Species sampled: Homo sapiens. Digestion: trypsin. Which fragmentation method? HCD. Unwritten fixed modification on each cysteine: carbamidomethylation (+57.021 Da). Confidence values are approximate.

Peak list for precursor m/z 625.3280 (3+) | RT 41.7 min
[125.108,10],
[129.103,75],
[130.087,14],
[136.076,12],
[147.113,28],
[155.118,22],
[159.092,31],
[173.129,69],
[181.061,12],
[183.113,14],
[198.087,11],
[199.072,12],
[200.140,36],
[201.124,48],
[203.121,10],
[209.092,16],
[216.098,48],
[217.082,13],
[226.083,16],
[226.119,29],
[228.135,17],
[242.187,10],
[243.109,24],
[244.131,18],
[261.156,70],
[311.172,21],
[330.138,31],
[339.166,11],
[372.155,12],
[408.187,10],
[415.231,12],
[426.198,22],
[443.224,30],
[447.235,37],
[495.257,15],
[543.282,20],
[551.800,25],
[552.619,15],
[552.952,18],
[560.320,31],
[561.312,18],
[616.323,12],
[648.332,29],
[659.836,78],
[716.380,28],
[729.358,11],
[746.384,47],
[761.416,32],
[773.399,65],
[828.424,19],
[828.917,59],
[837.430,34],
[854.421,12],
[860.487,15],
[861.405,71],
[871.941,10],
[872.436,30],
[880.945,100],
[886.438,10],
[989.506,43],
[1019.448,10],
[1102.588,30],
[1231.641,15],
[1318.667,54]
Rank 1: LSQNISELKDGELWNK
Confidence: 0.99
Chemical formula: C82H132N22O28 | Explained intensity: 79% | Bond coverage: 14 of 15 | Residues whose order the peaks leave open: G11-E12
What each peak is: 147.113 (y1) | 261.156 (y2) | 447.235 (y3) | 560.320 (y4) | 746.384 (y6) | 861.405 (y7) | 989.506 (y8) | 495.257 (y8++) | 1102.588 (y9) | 551.800 (y9++) | 1231.641 (y10) | 616.323 (y10++) | 1318.667 (y11) | 659.836 (y11++) | 716.380 (y12++) | 773.399 (y13++) | 837.430 (y14++) | 880.945 (y15++) | 201.124 (b2) | 443.224 (b4) | 129.103 (y1-H2O) | 130.087 (y1-NH3) | 244.131 (y2-NH3) | 729.358 (y6-NH3) | 828.424 (y14-H2O++) | 828.917 (y14-NH3++) | 871.941 (y15-H2O++) | 872.436 (y15-NH3++) | 183.113 (b2-H2O) | 311.172 (b3-H2O) | 426.198 (b4-NH3) | 173.129 (a2) | 415.231 (a4) | 198.087 (int(SQ-H2O)) | 199.072 (int(SE-H2O)) | 200.140 (int(NI-CO)) | 216.098 (int(SQ)) | 217.082 (int(SE)) | 228.135 (int(NI)) | 242.187 (int(LK)) | 243.109 (int(QN)) | 159.092 (W immonium)